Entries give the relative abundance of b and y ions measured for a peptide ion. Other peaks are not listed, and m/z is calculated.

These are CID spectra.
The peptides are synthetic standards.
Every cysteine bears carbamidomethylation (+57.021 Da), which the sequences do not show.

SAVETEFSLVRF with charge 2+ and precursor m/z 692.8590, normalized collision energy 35
1219.632:2.00 "b11+"
1127.573:3.00 "y9+"
1063.531:16.00 "b10+"
998.531:5.00 "y8+"
964.462:5.00 "b9+"
897.483:4.00 "y7+"
851.378:4.00 "b8+"
768.440:9.00 "y6+"
764.346:4.00 "b7+"
649.343:3.00 "y11++"
621.372:7.00 "y5+"
617.278:4.00 "b6+"
613.824:7.00 "y10++"
610.320:100.00 "b11++"
534.340:5.00 "y4+"
499.769:2.00 "y8++"
488.235:2.00 "b5+"
421.256:7.00 "y3+"
387.187:2.00 "b4+"
322.187:14.00 "y2+"
258.145:1.00 "b3+"

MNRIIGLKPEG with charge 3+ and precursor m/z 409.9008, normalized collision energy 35
798.465:2.00 "b7+"
713.419:7.00 "y7+"
685.381:2.00 "b6+"
628.360:5.00 "b5+"
600.335:72.02 "y6+"
576.832:7.00 "b10++"
548.827:56.98 "y10++"
543.314:7.00 "y5+"
515.276:24.00 "b4+"
512.310:1.00 "b9++"
491.806:11.00 "y9++"
430.230:6.00 "y4+"
402.192:4.00 "b3+"
399.736:1.00 "b7++"
357.213:6.00 "y7++"
343.194:3.00 "b6++"
314.684:28.00 "b5++"
302.135:7.00 "y3+"
300.671:100.00 "y6++"
272.160:2.00 "y5++"
258.142:10.00 "b4++"
246.091:2.00 "b2+"
201.600:2.00 "b3++"

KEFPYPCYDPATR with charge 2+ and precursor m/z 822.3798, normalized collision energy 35
1515.657:4.00 "y12+"
1386.615:7.00 "y11+"
1239.546:39.99 "y10+"
1200.503:91.02 "b9+"
1142.494:3.00 "y9+"
1085.476:1.00 "b8+"
979.430:38.99 "y8+"
882.377:2.00 "y7+"
758.332:2.00 "y12++"
722.347:3.00 "y6+"
693.811:21.00 "y11++"
665.329:15.00 "b5+"
620.277:5.00 "y10++"
571.750:1.00 "y9++"
559.283:2.00 "y5+"
490.219:8.00 "y8++"
444.257:100.00 "y4+"
405.213:10.00 "b3+"
258.145:1.00 "b2+"

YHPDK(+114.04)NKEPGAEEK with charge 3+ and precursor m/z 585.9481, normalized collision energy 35
805.366:2.00 "b13++"
759.352:3.00 "y7+"
740.844:9.00 "b12++"
728.357:100.00 "y12++"
679.831:2.00 "y11++"
630.309:9.00 "y6+"
622.318:7.00 "y10++"
563.767:8.00 "b8++"
513.209:1.00 "b4+"
499.246:2.00 "b7++"
301.130:38.99 "b2+"
276.155:2.00 "y2+"

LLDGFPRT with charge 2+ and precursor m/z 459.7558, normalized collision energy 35
805.420:4.00 "y7+"
799.446:3.00 "b7+"
692.336:100.00 "y6+"
577.309:17.00 "y5+"
546.292:13.00 "b5+"
520.288:5.00 "y4+"
403.214:7.00 "y7++"
400.227:4.00 "b7++"
399.224:5.00 "b4+"
373.219:30.00 "y3+"
342.202:12.00 "b3+"
276.167:2.00 "y2+"
227.175:33.01 "b2+"

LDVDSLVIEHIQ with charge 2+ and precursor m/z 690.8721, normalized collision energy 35
1234.668:31.01 "b11+"
1152.626:6.00 "y10+"
1121.584:8.00 "b10+"
1053.557:13.00 "y9+"
984.525:13.00 "b9+"
938.531:15.00 "y8+"
855.482:13.00 "b8+"
851.499:14.00 "y7+"
742.398:32.01 "b7+"
738.414:47.00 "y6+"
643.330:28.00 "b6+"
639.346:100.00 "y5+"
634.330:8.00 "y11++"
617.838:45.00 "b11++"
576.817:18.99 "y10++"
561.295:11.00 "b10++"
530.246:9.00 "b5+"
527.282:6.00 "y9++"
526.262:25.00 "y4+"
443.214:9.00 "b4+"
426.253:2.00 "y7++"
397.219:13.00 "y3+"
328.187:2.00 "b3+"
260.160:4.00 "y2+"
229.118:3.00 "b2+"

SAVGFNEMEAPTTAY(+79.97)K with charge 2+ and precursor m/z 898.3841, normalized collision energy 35
1649.655:4.00 "b15+"
1538.623:7.00 "y13+"
1481.602:5.00 "y12+"
1406.626:7.00 "b14+"
1335.589:26.00 "b13+"
1334.533:25.00 "y11+"
1234.541:6.00 "b12+"
1220.490:12.00 "y10+"
1133.493:2.00 "b11+"
1091.448:40.99 "y9+"
1036.440:30.00 "b10+"
965.403:18.01 "b9+"
960.407:24.00 "y8+"
854.868:7.00 "y15++"
836.361:11.00 "b8+"
831.365:79.00 "y7+"
819.349:64.99 "y14++"
769.815:28.00 "y13++"
760.328:100.00 "y6+"
741.305:8.00 "y12++"
705.320:12.00 "b7+"
667.770:5.00 "y11++"
663.275:7.00 "y5+"
610.749:2.00 "y10++"
576.278:4.00 "b6+"
562.227:11.00 "y4+"
480.707:3.00 "y8++"
462.235:7.00 "b5+"
461.180:14.00 "y3+"
390.142:14.00 "y2+"
315.166:2.00 "b4+"

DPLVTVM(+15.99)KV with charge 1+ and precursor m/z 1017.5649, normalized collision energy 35
902.538:100.00 "y8+"
900.486:13.00 "b8+"
805.485:4.00 "y7+"
772.391:18.01 "b7+"
692.401:7.00 "y6+"
625.356:11.00 "b6+"
593.333:17.00 "y5+"
526.287:4.00 "b5+"
492.285:6.00 "y4+"
425.239:5.00 "b4+"
393.217:10.00 "y3+"
326.171:2.00 "b3+"

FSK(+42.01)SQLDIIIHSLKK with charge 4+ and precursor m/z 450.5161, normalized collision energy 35
848.415:3.00 "b7+"
733.388:1.00 "b6+"
620.304:23.00 "b5+"
590.377:22.00 "y10++"
551.330:2.00 "y14+++"
533.835:100.00 "y9++"
522.319:2.00 "y13+++"
508.952:2.00 "b13+++"
492.245:3.00 "b4+"
481.253:1.00 "b8++"
476.321:32.01 "y8++"
442.247:18.01 "b11+++"
436.606:2.00 "y11+++"
424.711:6.00 "b7++"
419.779:15.00 "y7++"
405.213:3.00 "b3+"
393.920:11.00 "y10+++"
388.292:2.00 "y3+"
367.198:8.00 "b6++"
363.237:6.00 "y6++"
356.225:6.00 "y9+++"
317.883:6.00 "y8+++"
310.656:4.00 "b5++"

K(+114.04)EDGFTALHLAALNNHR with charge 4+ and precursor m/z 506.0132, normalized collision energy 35
976.473:10.00 "b8+"
908.506:4.00 "y8+"
889.950:4.00 "y16++"
863.389:21.00 "b7+"
855.434:3.00 "b15++"
825.429:3.00 "y15++"
798.412:13.00 "b14++"
795.422:20.00 "y7+"
792.352:6.00 "b6+"
767.916:8.00 "y14++"
741.391:24.00 "b13++"
739.405:7.00 "y13++"
724.385:10.00 "y6+"
691.305:17.00 "b5+"
684.849:81.98 "b12++"
665.871:75.98 "y12++"
653.348:10.00 "y5+"
649.330:20.00 "b11++"
616.311:23.00 "b16+++"
615.347:62.01 "y11++"
613.812:17.00 "b10++"
593.636:36.01 "y16+++"
579.828:49.00 "y10++"
570.625:4.00 "b15+++"
557.270:26.00 "b9++"
550.622:50.98 "y15+++"
544.236:35.01 "b4+"
540.264:49.00 "y4+"
532.611:2.00 "b14+++"
523.286:100.00 "y9++"
512.279:8.00 "y14+++"
494.596:27.00 "b13+++"
493.272:28.00 "y13+++"
488.740:10.00 "b8++"
487.215:75.00 "b3+"
456.902:13.00 "b12+++"
454.757:43.99 "y8++"
444.249:25.00 "y12+++"
433.223:2.00 "b11+++"
432.198:9.00 "b7++"
426.221:28.00 "y3+"
410.567:10.00 "y11+++"
409.544:8.00 "b10+++"
398.215:31.01 "y7++"
396.680:5.00 "b6++"
386.888:24.00 "y10+++"
372.188:12.00 "b2+"
362.696:12.00 "y6++"
349.193:40.99 "y9+++"
346.156:2.00 "b5++"
327.178:12.00 "y5++"
312.178:16.00 "y2+"
303.507:1.00 "y8+++"
272.622:1.00 "b4++"
270.635:10.00 "y4++"
244.111:4.00 "b3++"
213.614:3.00 "y3++"
175.119:8.00 "y1+"
156.593:2.00 "y2++"

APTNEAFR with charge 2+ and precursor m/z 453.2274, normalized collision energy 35
834.410:2.00 "y7+"
737.358:29.00 "y6+"
731.336:2.00 "b7+"
636.310:15.00 "y5+"
584.267:2.00 "b6+"
522.267:13.00 "y4+"
513.230:5.00 "b5+"
417.709:100.00 "y7++"
393.224:16.00 "y3+"
384.188:3.00 "b4+"
369.182:12.00 "y6++"
322.187:9.00 "y2+"
270.145:4.00 "b3+"
175.119:7.00 "y1+"
169.097:7.00 "b2+"

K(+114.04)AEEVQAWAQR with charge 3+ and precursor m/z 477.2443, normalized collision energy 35
870.432:18.01 "b7+"
799.394:18.99 "b6+"
759.390:9.00 "y6+"
671.336:38.99 "b5+"
631.331:100.00 "y5+"
628.307:22.00 "b10++"
594.294:3.00 "y10++"
572.267:24.00 "b4+"
564.278:34.01 "b9++"
560.294:97.02 "y4+"
558.775:3.00 "y9++"
528.759:77.98 "b8++"
443.225:5.00 "b3+"
435.719:91.99 "b7++"
429.733:9.00 "y7++"
400.201:87.99 "b6++"
380.198:38.99 "y6++"
374.215:81.01 "y3+"
336.172:23.00 "b5++"
316.169:34.01 "y5++"
314.182:7.00 "b2+"
303.178:24.00 "y2+"
286.637:2.00 "b4++"
280.651:34.01 "y4++"
175.119:6.00 "y1+"

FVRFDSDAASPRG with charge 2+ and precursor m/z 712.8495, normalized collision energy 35
1096.506:16.00 "b10+"
1022.454:15.00 "y10+"
1009.474:8.00 "b9+"
938.437:3.00 "b8+"
875.385:9.00 "y9+"
867.400:89.99 "b7+"
760.358:43.99 "y8+"
752.373:1.00 "b6+"
675.333:20.00 "b12++"
673.326:4.00 "y7+"
665.341:56.98 "b5+"
639.315:3.00 "y12++"
589.781:2.00 "y11++"
558.299:100.00 "y6+"
550.314:2.00 "b4+"
505.241:1.00 "b9++"
487.262:4.00 "y5+"
416.225:5.00 "y4+"
403.245:6.00 "b3+"
329.193:4.00 "y3+"
247.144:1.00 "b2+"

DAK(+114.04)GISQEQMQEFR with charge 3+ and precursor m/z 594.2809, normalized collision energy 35
1071.506:7.00 "b9+"
967.430:24.00 "y7+"
943.448:13.00 "b8+"
838.388:31.01 "y6+"
833.404:11.00 "y13++"
814.405:14.00 "b7+"
803.862:14.00 "b13++"
797.886:58.98 "y12++"
730.328:18.01 "b12++"
710.329:68.99 "y5+"
686.347:18.99 "b6+"
676.817:58.98 "y11++"
665.806:18.99 "b11++"
648.306:25.00 "y10++"
601.777:6.00 "b10++"
599.315:20.00 "b5+"
579.289:100.00 "y4+"
548.248:23.00 "y8++"
536.257:85.99 "b9++"
486.231:17.00 "b4+"
484.219:22.00 "y7++"
472.228:20.00 "b8++"
451.230:64.99 "y3+"
429.209:62.01 "b3+"
419.697:9.00 "y6++"
407.706:6.00 "b7++"
355.668:12.00 "y5++"
343.677:4.00 "b6++"
322.187:28.00 "y2+"
300.161:6.00 "b5++"
290.148:6.00 "y4++"
243.619:4.00 "b4++"
226.119:2.00 "y3++"
215.108:2.00 "b3++"
187.071:8.00 "b2+"
175.119:6.00 "y1+"